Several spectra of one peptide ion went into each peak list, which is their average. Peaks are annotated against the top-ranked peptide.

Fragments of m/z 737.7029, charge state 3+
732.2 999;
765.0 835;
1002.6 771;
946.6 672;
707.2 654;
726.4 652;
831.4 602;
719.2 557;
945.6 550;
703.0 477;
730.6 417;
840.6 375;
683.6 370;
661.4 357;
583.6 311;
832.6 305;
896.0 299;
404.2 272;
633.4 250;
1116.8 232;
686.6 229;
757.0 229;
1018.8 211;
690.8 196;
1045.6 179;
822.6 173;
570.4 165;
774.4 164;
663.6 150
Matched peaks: 404.2 -> y3+ +TQR, 661.4 -> y5+ +QE, 774.4 -> y6+ +L, 831.4 -> y7+ +G, 946.6 -> y8+ +D, 1045.6 -> y9+ +V, 1116.8 -> y10+ +A, 765.0 -> y13++ +FHQ, 822.6 -> y14++ +D, 945.6 -> y16++ +VF, 683.6 -> b6+, 633.4 -> b11++, 690.8 -> b12++ +D, 719.2 -> b13++ +G, 832.6 -> y7+ isotope
Sequences that fit:
#1 AHIVFDFHQAVDGLQETQR 99%
Chemical formula: C98H147N29O30
Theoretical neutral mass: 2210.0869 Da
Explained intensity: 49%
Protein: Adenylosuccinate synthetase isozyme 1 (adss1, Q6NSN5)
Protein positions: 133-151
Species: Danio rerio

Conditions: The sample derives from Danio rerio. The peptide ions were fragmented by CID. Fragment tolerance: 0.5 m/z.